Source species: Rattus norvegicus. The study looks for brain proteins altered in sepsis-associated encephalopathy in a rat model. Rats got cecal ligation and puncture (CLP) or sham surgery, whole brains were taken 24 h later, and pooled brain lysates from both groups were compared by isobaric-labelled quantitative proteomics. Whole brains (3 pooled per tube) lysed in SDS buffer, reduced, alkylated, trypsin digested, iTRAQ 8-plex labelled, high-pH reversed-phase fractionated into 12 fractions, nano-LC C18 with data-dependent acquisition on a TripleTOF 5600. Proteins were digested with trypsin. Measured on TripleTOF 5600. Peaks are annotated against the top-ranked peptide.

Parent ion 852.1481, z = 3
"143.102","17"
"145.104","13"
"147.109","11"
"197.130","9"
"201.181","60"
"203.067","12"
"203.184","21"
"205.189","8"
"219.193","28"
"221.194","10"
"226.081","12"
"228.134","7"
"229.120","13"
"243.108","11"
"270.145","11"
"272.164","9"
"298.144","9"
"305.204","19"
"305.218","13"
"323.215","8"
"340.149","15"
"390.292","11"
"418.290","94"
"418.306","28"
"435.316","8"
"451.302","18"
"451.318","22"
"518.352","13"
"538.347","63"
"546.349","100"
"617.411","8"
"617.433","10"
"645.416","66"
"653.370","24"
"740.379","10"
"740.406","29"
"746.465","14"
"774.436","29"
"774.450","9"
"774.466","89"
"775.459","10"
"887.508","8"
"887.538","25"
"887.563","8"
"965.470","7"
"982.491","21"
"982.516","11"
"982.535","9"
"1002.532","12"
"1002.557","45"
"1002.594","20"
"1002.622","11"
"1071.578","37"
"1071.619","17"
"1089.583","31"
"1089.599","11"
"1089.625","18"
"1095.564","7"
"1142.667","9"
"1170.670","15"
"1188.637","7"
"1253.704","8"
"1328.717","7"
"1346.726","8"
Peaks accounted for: 451.318 -> y(1), 538.347 -> y(2), 653.370 -> y(3), 740.406 -> y(4), 982.516 -> y(6), 1095.564 -> y(7), 418.290 -> b(1), 546.349 -> b(2), 645.416 -> b(3), 774.466 -> b(4), 887.538 -> b(5), 1002.594 -> b(6), 1089.599 -> b(7), 1346.726 -> b(10), 965.470 -> y(6)-NH3, 1071.619 -> b(7)-H2O, 1170.670 -> b(8)-H2O, 1328.717 -> b(10)-H2O, 390.292 -> a(1), 518.352 -> a(2), 617.433 -> a(3), 746.465 -> a(4), 228.134 -> internal QV, 243.108 -> internal NQ
Potential peptides:
1. (+304.21)-LQVELDSVTGLLNQSDSK(+304.21) 99%
Molecular formula: C96[13C]14H188N28[15N]2O38; Monoisotopic mass: 2553.4111 Da; Mass error: +4.4 ppm; Protein's organism: Rattus norvegicus; Residues whose order the peaks leave open: V8-G10, N13-Q14